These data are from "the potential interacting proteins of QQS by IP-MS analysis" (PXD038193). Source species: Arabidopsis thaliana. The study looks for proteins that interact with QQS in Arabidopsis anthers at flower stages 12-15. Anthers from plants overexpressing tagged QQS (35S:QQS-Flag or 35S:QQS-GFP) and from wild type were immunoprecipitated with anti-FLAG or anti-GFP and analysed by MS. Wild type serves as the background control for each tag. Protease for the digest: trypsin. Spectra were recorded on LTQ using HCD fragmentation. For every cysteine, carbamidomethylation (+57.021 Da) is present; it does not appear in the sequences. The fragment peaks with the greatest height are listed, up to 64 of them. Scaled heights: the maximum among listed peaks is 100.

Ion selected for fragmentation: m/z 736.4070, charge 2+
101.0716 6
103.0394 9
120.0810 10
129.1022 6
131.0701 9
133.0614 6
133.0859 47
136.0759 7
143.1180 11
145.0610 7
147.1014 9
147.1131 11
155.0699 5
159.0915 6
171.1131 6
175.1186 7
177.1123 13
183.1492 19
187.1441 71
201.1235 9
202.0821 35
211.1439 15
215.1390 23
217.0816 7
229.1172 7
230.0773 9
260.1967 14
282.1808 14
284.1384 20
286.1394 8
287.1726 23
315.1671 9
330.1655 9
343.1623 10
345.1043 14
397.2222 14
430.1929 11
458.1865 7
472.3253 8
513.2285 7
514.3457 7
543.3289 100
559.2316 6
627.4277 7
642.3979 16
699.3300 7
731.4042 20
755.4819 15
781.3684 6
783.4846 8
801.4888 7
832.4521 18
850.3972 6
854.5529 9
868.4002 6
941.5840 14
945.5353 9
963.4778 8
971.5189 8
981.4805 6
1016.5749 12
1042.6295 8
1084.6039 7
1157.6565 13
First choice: SGGLDTSVIVPWLK (fairly confident)
Elemental formula: C68H110N16O20
Monoisotopic mass: 1470.8082 Da
Mass error: -6.0 ppm
Cleavages seen: 11 of 13
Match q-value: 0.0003
Neutral mass: 1470.799 Da
Peptide ends: one end was not made by the enzyme
Fragment annotation: y1+ at 147.1131, y2+ at 260.1967, y4+ at 543.3289, y5+ at 642.3979, y6+ at 755.4819, y7+ at 854.5529, y8+ at 941.5840, y9+ at 1042.6295, y10+ at 1157.6565, b2+ at 145.0610, b3+ at 202.0821, b4+ at 315.1671, b5+ at 430.1929, y1-H2O+ at 129.1022, b6-H2O+ at 513.2285, b8-H2O+ at 699.3300, a4+ at 287.1726, GLD internal at 286.1394, LDT internal at 330.1655, GGLD internal at 343.1623, PWL internal at 397.2222, W immonium at 159.0915